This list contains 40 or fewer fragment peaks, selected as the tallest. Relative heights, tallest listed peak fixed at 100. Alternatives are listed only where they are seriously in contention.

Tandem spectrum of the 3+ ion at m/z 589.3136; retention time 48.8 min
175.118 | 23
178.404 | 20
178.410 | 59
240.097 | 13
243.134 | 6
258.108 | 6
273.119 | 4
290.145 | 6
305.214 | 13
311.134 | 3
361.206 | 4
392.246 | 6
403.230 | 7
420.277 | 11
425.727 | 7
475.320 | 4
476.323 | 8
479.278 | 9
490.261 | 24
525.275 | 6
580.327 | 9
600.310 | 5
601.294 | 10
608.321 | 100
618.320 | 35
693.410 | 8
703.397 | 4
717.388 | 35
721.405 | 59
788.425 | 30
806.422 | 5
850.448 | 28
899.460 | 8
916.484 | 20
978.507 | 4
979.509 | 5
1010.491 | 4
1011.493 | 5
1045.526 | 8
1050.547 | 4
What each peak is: y1 at 175.12, internal EQ-H2O at 240.10, internal EI at 243.13, internal EQ at 258.11, y2-NH3 at 273.12, y2 at 290.15, cleaved tag at 305.21, b1 at 392.25, y3 at 403.23, b2 at 479.28, y4 at 490.26, a3 at 580.33, y5-H2O at 600.31, y5-NH3 at 601.29, b3 at 608.32, y5 at 618.32, a4 at 693.41, b4-H2O at 703.40, y6 at 717.39, b4 at 721.41, y7 at 788.43, b5 at 850.45, y8-NH3 at 899.46, y8 at 916.48, b6 at 978.51, b6 isotope at 979.51, y9 at 1045.53
Call: [+304.2071]-SSEIEQAVQSLDR
Posterior probability: 0.99
Could also be: none in contention
Elemental formula: C67[13C]7H125N19[15N]2O28; Calculated monoisotopic mass: 1764.9178 Da; Error: +0.6 ppm; Intensity explained: 77%; Backbone bonds with an ion: 12 of 12; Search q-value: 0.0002; From protein: Actin-related protein 2/3 complex subunit 5-like protein (ARPC5L, Q9BPX5); Residues: 90-102; Order not shown by the fragments: none

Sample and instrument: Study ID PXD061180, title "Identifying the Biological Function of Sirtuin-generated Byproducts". In terms of species, the sample is from Homo sapiens. Sample conditions: strain: HCT116; material: cell lysate; extract: soluble fraction after 48-58 °C heat gradient; multiplexed treatments: water control, O-acetyl-ADP-ribose, ADP-ribose, nicotinamide, NAD, AMP (1 mM each). Digestion protease: trypsin. Fragmentation: HCD; instrument: Orbitrap Fusion Lumos.